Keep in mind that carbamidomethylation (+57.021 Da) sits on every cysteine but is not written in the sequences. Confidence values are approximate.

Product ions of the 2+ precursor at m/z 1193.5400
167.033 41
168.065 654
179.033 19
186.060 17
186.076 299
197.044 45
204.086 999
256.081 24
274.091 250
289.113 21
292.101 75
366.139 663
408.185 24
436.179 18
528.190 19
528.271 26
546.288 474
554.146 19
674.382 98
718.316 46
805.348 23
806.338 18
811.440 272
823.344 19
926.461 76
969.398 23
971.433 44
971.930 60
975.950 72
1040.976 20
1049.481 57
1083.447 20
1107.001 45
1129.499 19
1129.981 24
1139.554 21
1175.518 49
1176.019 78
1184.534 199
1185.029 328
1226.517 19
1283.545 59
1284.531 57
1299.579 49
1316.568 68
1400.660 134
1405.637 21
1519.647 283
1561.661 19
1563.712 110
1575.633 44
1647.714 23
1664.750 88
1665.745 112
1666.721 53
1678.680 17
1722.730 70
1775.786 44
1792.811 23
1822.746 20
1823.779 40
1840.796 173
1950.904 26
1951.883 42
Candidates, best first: {"SSNFGTQTYTCNVDHKPSNTK": 0.99}
Modifications: only the fixed ones
Formula: C99H152N30O37S
Calculated mass: 2385.0655 Da
Precursor mass error: -0.0 ppm
Bond coverage: 10 of 20
Source protein: Immunoglobulin heavy constant gamma 2 (IGHG2, P01859)
Neutral mass: 2385.065 Da
Marked peaks: 289.113: b3 | 408.185: a4 | 436.179: b4 | 528.271: y5-H2O | 546.288: y5 | 674.382: y6 | 805.348: b8-H2O | 806.338: b8-NH3 | 811.440: y7 | 823.344: b8 | 926.461: y8 | 969.398: b9-NH3 | 975.950: y17++ | 1040.976: y18-NH3++ | 1049.481: y18++ | 1184.534: precursor-H2O++ | 1185.029: precursor-NH3++ | 1400.660: y12 | 1563.712: y13 | 1575.633: b14 | 1647.714: y14-NH3 | 1664.750: y14 | 1665.745: y14 isotope | 1775.786: y15-NH3 | 1792.811: y15 | 1822.746: b16-H2O | 1823.779: b16-NH3 | 1840.796: b16 | 1950.904: y17

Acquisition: The sample material stems from Homo sapiens. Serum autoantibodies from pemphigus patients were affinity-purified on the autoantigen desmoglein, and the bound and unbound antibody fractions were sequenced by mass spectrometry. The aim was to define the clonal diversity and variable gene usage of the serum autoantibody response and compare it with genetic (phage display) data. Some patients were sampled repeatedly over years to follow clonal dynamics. Recorded for this sample: material: serum antibodies; clinical group: pemphigus; extract: desmoglein affinity-purified (bound) fraction; method: LC-MS/MS, Q Exactive Plus. Fragmentation = HCD.